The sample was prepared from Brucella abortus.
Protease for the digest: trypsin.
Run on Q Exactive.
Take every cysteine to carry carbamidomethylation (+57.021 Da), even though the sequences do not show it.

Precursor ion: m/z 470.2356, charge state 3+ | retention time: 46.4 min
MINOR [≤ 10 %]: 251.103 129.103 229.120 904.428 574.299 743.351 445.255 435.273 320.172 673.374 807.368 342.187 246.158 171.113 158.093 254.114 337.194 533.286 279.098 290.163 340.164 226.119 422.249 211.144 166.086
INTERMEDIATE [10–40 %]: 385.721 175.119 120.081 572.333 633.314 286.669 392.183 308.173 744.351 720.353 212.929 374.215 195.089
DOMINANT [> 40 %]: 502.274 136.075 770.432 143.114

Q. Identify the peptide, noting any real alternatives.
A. IDYLPSSMGAQAR (very strong, 99%)

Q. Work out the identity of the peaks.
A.
- y1+, 175.119
- y2+, 246.158
- y3+, 374.215
- y4+, 445.255
- y5+, 502.274
- y6+, 633.314
- y7+, 720.353
- y8+, 807.368
- y9+, 904.428
- b2+, 229.120
- b3+, 392.183
- y1-NH3+, 158.093
- LP internal, 211.144
- DY-CO internal, 251.103
- DY internal, 279.098
- imm(Y), 136.075

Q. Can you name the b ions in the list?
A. b2 and b3.

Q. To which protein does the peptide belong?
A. Adenylosuccinate synthetase (purA, P0C115), residues 353 to 365.

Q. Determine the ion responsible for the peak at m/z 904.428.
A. Peak at m/z 904.428, assigned y9+: the last 9 residues (PSSMGAQAR), charge 1+.